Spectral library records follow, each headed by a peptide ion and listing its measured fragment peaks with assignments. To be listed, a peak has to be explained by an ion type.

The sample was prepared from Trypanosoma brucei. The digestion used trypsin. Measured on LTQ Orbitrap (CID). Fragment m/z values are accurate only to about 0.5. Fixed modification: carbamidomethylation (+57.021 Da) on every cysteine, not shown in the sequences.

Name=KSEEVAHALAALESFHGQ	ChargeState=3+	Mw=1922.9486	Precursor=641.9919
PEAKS
483.38/390 b9++
518.88/497 b10++
554.61/831 b11++
575.47/383 y5+
610.86/999 b12++
675.64/763 b13++
704.38/634 y6+
719.11/580 b14++
763.50/303 b7-H2O+
817.51/291 y7+
861.32/241 b16++
898.84/489 y17++
959.58/178 y9+
1107.58/161 b11+
//
Estimated confidence: near certain, 99%

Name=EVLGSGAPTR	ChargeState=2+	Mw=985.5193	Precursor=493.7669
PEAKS
201.20/141 a2+
373.30/999 y3+
379.83/419 y8++
444.40/163 y4+
468.31/326 b5-H2O+
485.00/684 precursor-H2O++
501.49/164 y5+
515.35/111 a6+
588.55/244 y6+
614.30/131 b7+
627.46/178 y7-H2O+
645.45/556 y7+
758.63/580 y8+
//
Estimated confidence: near certain, 99%

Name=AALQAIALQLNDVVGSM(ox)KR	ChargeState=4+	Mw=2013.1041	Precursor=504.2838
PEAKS
421.80/166 y11+++
440.58/107 b9++
459.48/206 y12+++
483.13/821 y13+++
568.16/999 b6+ or y10++
623.29/129 y11-NH3++ or y11-H2O++
624.98/109 y17+++
631.99/628 y11++
639.37/279 b7+
640.42/45 b7+ M+1
688.48/104 y12++
723.97/218 y13++
752.37/71 b8+
880.46/34 b9+
//
Estimated confidence: near certain, 99%

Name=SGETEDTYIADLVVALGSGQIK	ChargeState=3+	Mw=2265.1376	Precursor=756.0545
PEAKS
388.34/72 y3+
445.42/152 y4+
514.47/39 y5-H2O+
532.46/261 y5+
533.52/41 y5+ M+1
589.44/517 y6+
590.53/116 y6+ M+1
697.73/220 b13++
702.74/93 y7+
720.38/46 b7+
783.04/999 b15++
830.53/67 b16-H2O++
839.34/690 b16++
868.12/664 b17++
872.59/57 y9+
911.56/470 b18++
931.39/84 b19-H2O++
996.63/65 b9+
997.66/49 b9+ M+1
1060.44/243 b21++
1564.94/45 b15+
//
Estimated confidence: near certain, 99%

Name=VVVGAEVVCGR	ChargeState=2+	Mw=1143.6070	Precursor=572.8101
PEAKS
355.14/101 b4+
392.22/125 y3+
426.31/175 b5+
473.86/277 y9++
563.83/999 precursor-H2O++
654.39/266 b7+
719.45/109 y6+
753.36/100 b8+
847.42/110 y8+
946.30/177 y9+
//
Estimated confidence: near certain, 99%

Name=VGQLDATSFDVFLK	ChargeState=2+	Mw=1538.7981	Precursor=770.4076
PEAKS
398.21/356 b4+
407.12/239 y3+
513.21/269 b5+
566.38/184 b6-H2O+
621.25/244 y5+
855.47/935 y7+
919.62/393 b9+
920.60/279 b9+ M+1
938.26/184 y8-H2O+
956.55/814 y8+
1027.68/720 y9+
1133.49/318 b11+
1142.41/999 y10+
1255.54/380 y11+
//
Estimated confidence: near certain, 99%